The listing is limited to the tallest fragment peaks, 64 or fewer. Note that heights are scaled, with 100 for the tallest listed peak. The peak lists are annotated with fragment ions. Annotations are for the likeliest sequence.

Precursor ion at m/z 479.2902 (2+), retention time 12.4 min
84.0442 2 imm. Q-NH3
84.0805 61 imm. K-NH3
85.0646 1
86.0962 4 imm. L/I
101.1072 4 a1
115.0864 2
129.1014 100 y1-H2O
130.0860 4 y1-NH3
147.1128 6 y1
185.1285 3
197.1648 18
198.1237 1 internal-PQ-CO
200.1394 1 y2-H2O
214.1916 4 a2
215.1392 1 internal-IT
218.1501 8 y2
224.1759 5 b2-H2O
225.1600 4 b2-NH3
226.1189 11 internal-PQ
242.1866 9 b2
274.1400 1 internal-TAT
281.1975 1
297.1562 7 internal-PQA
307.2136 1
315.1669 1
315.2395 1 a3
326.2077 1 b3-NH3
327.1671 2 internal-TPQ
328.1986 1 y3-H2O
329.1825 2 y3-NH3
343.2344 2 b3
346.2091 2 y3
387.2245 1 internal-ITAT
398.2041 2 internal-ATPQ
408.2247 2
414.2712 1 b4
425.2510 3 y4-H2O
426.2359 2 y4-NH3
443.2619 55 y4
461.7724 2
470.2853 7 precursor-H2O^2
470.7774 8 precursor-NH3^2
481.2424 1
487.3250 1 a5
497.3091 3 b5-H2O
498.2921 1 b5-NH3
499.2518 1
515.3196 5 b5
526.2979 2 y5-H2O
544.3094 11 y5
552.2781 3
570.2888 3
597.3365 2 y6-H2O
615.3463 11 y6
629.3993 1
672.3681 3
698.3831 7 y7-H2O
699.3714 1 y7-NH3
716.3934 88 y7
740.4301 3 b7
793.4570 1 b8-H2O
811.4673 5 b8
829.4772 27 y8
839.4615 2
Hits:
  KITATPQAK, confident
PTMs: none
Elemental formula: C42H76N12O13
Precursor error: +0.4 ppm
Explained intensity: 91%
Bonds covered: 8 of 8
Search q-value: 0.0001
Species: Pisum sativum
Order taken from the database: none

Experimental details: The sample is from Lathyrus oleraceus. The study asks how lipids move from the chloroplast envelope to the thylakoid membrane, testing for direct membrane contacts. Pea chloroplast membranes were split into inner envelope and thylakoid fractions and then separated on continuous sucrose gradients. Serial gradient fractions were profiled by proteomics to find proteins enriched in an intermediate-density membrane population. Conditions of this sample: material: chloroplast membrane fraction; extract: sucrose gradient membrane fraction, in-gel tryptic digest. The digestion used trypsin. Instrument used: Orbitrap Eclipse.